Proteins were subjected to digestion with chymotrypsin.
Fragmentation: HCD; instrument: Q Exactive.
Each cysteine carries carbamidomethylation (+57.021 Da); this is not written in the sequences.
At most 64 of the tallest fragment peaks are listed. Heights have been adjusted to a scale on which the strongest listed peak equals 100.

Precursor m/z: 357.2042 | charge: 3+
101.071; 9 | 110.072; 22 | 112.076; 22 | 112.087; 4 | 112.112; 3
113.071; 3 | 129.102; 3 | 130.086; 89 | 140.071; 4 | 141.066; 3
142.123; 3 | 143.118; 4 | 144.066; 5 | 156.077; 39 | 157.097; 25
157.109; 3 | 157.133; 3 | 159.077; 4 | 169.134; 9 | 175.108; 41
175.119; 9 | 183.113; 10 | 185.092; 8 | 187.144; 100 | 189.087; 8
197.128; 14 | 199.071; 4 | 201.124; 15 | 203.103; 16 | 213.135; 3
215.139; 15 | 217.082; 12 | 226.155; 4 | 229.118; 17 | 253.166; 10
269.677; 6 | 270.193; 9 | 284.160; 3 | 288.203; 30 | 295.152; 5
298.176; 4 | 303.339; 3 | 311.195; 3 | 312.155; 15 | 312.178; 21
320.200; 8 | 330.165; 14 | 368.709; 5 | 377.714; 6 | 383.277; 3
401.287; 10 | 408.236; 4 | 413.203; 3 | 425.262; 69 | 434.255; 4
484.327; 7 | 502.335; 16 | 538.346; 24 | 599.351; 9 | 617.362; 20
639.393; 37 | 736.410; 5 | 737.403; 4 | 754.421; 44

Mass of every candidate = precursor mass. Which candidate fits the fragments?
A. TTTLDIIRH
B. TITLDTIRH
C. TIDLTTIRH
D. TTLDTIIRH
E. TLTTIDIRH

D; TTLDTIIRH. Ion types: b and y; matched: 8 for A, 7 for B, 6 for C, 12 for D and 7 for E.

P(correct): 0.99
Fragment assignments: imm H 110.072; imm R-NH3 112.087; y1 156.077; a2 175.108; b2-H2O 185.092; int TL-CO 187.144; int DT-CO 189.087; int TL-H2O 197.128; int DT-H2O 199.071; int LD-CO 201.124; b2 203.103; y3++ 213.135; int TL 215.139; int DT 217.082; int LD 229.118; y4++ 269.677; int IR 270.193; y2-NH3 295.152; b3-H2O 298.176; y5-H2O++ 311.195; int TLD-H2O 312.155; y2 312.178; y5++ 320.200; int TLD 330.165; y6-H2O++ 368.709; y6++ 377.714; int IIR 383.277; y3-NH3 408.236; b4-H2O 413.203; y3 425.262; y7++ 434.255; int TIIR 484.327; y4 538.346; y5 639.393; y6-H2O 736.410; y6 754.421